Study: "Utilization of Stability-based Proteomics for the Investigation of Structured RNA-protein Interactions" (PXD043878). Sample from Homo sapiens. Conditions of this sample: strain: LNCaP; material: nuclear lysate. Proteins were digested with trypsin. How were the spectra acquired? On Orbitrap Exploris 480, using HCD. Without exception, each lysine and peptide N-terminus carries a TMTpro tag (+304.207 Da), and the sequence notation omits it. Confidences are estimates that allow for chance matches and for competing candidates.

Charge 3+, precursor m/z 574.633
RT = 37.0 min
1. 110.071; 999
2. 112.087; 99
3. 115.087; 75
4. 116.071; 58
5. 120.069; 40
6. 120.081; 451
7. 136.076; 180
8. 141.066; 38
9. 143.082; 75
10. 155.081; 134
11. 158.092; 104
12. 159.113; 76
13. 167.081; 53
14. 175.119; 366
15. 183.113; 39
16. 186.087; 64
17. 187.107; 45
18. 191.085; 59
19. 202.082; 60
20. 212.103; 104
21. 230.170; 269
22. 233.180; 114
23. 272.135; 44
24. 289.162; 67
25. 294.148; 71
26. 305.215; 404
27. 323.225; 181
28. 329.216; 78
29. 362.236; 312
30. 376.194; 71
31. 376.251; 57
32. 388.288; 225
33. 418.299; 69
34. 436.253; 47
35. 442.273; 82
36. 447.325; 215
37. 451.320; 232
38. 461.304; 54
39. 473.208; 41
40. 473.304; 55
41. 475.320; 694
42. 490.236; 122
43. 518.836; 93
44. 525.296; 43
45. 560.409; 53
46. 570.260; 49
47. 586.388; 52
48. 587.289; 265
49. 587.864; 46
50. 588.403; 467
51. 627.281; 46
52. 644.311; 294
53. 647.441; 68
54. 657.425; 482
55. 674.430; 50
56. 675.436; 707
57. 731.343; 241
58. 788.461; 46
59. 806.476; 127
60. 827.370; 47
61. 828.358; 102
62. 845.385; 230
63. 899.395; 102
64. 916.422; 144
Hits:
#1 GILSMANSGPNSNR (confident, 99%)
Chemical formula: C64[13C]7H121N21[15N]2O24S | Matched intensity: 62% | Cleavages seen: 13 of 13 | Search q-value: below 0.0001 | Protein match: RING-type E3 ubiquitin-protein ligase PPIL2 (PPIL2, Q13356) | Location: 364-377 | Organism: Homo sapiens | Neutral mass: 1720.877 Da | Residues the ladder does not order: none
Annotation:
ion	m/z
imm R-17	112.087
GP internal	155.081
y1-17	158.092
y1	175.119
AN internal	186.087
NS internal	202.082
PN internal	212.103
y2-17	272.135
y2	289.162
y5^2+	294.148
cleaved tag	305.215
b1	362.236
y3	376.194
a2	447.325
y4-17	473.208
b2	475.320
y4	490.236
a3	560.409
y5-17	570.260
y5	587.289
b3	588.403
y6-17	627.281
y6	644.311
a4	647.441
b4-18	657.425
b4	675.436
y7	731.343
b5-18	788.461
b5	806.476
y8-18	827.370
y8-17	828.358
y8	845.385
y9-17	899.395
y9	916.422